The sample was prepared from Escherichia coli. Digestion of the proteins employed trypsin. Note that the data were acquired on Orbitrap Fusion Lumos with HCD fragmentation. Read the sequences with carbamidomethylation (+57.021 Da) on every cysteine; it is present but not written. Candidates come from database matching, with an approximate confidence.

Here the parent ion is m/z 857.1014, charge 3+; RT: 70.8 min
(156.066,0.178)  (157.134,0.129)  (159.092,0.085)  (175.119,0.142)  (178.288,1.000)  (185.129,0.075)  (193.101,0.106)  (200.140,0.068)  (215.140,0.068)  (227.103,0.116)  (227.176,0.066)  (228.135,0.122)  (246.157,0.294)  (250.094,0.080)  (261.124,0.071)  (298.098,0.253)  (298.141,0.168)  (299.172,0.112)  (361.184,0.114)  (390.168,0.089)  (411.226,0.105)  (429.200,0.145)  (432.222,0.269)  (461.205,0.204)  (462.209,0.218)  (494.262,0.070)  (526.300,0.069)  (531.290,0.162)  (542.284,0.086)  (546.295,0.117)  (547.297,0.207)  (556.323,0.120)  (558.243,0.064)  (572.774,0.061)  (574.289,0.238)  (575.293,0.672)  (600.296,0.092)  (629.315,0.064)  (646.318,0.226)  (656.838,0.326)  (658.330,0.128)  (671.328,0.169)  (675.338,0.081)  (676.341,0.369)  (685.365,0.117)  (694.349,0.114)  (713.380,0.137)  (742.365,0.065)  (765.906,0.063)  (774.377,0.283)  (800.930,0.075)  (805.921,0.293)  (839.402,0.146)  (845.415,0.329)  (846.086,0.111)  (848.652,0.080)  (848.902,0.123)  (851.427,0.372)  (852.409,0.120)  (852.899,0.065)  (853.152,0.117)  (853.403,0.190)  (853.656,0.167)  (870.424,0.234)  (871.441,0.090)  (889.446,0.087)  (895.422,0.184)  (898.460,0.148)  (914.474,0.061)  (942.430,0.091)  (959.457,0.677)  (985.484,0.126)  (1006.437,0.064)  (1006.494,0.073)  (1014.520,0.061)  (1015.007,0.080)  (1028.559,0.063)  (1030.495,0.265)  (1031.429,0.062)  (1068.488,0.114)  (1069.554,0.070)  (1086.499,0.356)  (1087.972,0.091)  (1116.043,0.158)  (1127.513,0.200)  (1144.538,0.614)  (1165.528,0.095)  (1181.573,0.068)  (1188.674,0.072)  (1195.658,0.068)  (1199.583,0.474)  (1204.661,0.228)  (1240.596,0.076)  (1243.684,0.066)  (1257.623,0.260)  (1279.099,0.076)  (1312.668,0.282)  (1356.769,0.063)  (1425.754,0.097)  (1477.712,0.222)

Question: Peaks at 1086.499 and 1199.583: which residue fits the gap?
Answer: The gap equals 113.084 and corresponds to leucine or isoleucine (L/I), which has a residue mass of 113.084.

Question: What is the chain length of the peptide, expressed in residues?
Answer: Residues: 24.

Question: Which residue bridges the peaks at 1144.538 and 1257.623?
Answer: Gap of 113.085 observed, consistent with residue mass 113.084 for leucine or isoleucine (L/I).

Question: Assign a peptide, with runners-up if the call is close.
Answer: IADELEAQSEIILNANAQDVADAR
How sure: confident

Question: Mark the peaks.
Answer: a(2) (157.134); y(1) (175.119); b(2) (185.129); internal LN-CO (200.140); internal II (227.176); internal LN (228.135); y(2) (246.157); internal LNA (299.172); y(3) (361.184); b(4) (429.200); y(4) (432.222); y(5) (531.290); b(5) (542.284); y(11) 2+ (572.774); y(12) 2+ (629.315); y(6) (646.318); b(6) (671.328); b(7) (742.365); y(7) (774.377); y(8) (845.415); precursor-NH3 3+ (851.427); b(8)-H2O (852.409); b(8)-NH3 (853.403); b(8) (870.424); y(17) 2+ (914.474); y(9)-NH3 (942.430); y(9) (959.457); y(10) (1030.495); b(10)-H2O (1068.488); b(10) (1086.499); y(11)-NH3 (1127.513); y(11) (1144.538); b(11)-H2O (1181.573); b(11) (1199.583); y(12)-NH3 (1240.596); y(12) (1257.623); b(12) (1312.668); b(13) (1425.754)